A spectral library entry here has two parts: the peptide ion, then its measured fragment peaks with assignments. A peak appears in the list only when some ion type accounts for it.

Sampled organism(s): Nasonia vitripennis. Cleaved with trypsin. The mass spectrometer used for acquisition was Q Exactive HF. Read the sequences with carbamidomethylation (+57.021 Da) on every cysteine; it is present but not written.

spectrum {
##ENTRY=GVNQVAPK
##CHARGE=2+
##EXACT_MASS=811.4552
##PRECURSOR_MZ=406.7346
#ProductMz	intensity [%]	ion
70.066	8.1	imm(P)
72.081	19.7	imm(V)
84.081	9.4	imm(K-NH3)
87.056	4.4	imm(N)
129.102	100.0	a2
130.086	4.3	y1-NH3
147.113	9.3	y1
157.097	19.3	b2
169.096	1.1	int. AP
226.154	4.1	y2-H2O
243.108	13.5	int. NQ
244.165	27.9	y2
271.139	2.0	b3
299.171	1.0	int. QVA
315.202	17.2	y3
342.177	9.7	int. VNQ
398.218	2.6	p-NH3++
413.211	5.7	int. NQVA
414.271	8.4	y4
525.306	1.3	y5-NH3
542.330	3.3	y5
639.345	3.3	y6-NH3
656.374	14.8	y6
}
Chance of being right: 0.99

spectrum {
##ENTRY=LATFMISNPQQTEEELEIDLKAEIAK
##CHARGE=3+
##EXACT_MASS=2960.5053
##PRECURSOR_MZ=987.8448
#ProductMz	intensity [%]	ion
218.150	8.8	y2
221.129	10.9	int. TF-CO
226.118	13.9	int. PQ
249.122	14.3	int. TF
268.165	19.5	b3-H2O
279.115	8.2	int. FM
286.175	15.6	b3
354.176	17.0	int. PQQ
380.163	11.0	int. TFM
415.235	8.6	b4-H2O
531.314	15.7	y5
546.271	15.3	b5-H2O
564.282	16.8	b5
772.493	18.2	y7
887.520	20.6	y8
1000.606	16.4	y9
1033.534	10.7	y18-H2O++
1034.038	15.1	y18-NH3++
1042.539	100.0	y18++
1099.560	19.4	y19++
1129.651	18.5	y10
1134.569	8.4	y20-NH3++
1143.084	34.3	y20++
1199.621	17.6	y21++
1242.734	12.9	y11
1265.146	10.0	y22++
1371.774	10.4	y12
1500.803	15.0	y13
1629.854	12.7	y14
1730.899	19.2	y15
}
Chance of being right: 0.99